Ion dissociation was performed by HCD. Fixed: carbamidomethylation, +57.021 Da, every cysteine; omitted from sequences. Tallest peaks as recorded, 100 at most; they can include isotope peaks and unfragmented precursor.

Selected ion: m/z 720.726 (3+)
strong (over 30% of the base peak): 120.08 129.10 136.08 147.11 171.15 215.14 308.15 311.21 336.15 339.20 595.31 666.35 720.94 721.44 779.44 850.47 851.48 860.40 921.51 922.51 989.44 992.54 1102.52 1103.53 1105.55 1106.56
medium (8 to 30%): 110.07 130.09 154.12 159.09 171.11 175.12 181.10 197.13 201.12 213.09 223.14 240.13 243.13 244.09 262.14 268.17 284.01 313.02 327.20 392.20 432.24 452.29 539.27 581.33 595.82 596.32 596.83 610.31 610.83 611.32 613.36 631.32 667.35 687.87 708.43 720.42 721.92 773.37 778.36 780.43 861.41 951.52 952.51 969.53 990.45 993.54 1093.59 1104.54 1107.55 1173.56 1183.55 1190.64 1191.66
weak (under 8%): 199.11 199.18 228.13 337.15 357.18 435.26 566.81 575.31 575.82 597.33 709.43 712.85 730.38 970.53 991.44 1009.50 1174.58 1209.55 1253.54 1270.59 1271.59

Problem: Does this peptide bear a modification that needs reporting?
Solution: No reportable modification.

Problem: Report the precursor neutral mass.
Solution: That works out to 2159.156 Da: (m/z − 1.00728) × 3.

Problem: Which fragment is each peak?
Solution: 129.10: y1-H2O | 130.09: y1-NH3 | 136.08: immonium Y | 147.11: y1 | 262.14: y2 | 327.20: internal AAAI | 357.18: internal INE | 432.24: y4 | 595.31: y5 | 595.82: y12++ | 596.32: y5 isotope | 666.35: y6 | 667.35: y6 isotope | 779.44: y7 | 850.47: y8 | 851.48: y8 isotope | 921.51: y9 | 922.51: y9 isotope | 952.51: b8-H2O | 992.54: y10 | 993.54: y10 isotope | 1093.59: y11 | 1190.64: y12

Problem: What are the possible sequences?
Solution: NVMRIINEPTAAAIAYGLDK
Posterior probability: 0.99
Other candidates: none found

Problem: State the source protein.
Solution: Endoplasmic reticulum chaperone BiP (HSPA5, P11021), residues 194 to 213.

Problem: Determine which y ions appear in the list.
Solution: y1, y2, y4, y5, y6, y7, y8, y9, y10, y11 and y12.